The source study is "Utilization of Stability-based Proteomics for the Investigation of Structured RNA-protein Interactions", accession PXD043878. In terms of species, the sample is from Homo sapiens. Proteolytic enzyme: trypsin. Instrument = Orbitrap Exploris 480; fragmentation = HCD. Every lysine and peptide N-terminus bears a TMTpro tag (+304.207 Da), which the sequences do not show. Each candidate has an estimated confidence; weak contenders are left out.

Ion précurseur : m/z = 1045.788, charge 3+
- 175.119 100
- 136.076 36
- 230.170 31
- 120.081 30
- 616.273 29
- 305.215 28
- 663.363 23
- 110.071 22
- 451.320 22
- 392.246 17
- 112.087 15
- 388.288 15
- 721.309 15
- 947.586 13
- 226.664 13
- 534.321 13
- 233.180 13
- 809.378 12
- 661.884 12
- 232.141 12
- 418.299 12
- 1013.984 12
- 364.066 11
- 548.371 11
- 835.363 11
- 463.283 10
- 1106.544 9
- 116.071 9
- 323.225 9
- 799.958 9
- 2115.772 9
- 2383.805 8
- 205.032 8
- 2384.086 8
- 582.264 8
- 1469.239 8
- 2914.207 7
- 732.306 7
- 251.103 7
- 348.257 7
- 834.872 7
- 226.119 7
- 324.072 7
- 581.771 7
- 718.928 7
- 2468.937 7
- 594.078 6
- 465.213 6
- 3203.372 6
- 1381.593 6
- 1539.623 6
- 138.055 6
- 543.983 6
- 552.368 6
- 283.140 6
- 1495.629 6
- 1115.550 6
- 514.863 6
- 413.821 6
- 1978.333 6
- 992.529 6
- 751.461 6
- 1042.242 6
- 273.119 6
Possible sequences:
1. SAAEM(+15.99)YGSSFDLDYDFQ(+0.98)RDYYDR - 0.70
2. SAAEM(+15.99)YGSSFDLDYDFQRDYYDR with an M+1 precursor - 0.10
3. none of these - 0.20
Deamidation and a 13C precursor both add about 1 Da.
Fragment ions for the first candidate:
  175.119 y1
  616.273 y4
  582.264 y8^2
  721.309 y10^2
  835.363 y12^2
  392.246 b1
  463.283 b2
  534.321 b3
  663.363 b4
  273.119 y2-NH3
  112.087 R-NH3 immonium
  120.081 F immonium
  136.076 Y immonium
  305.215 tag ion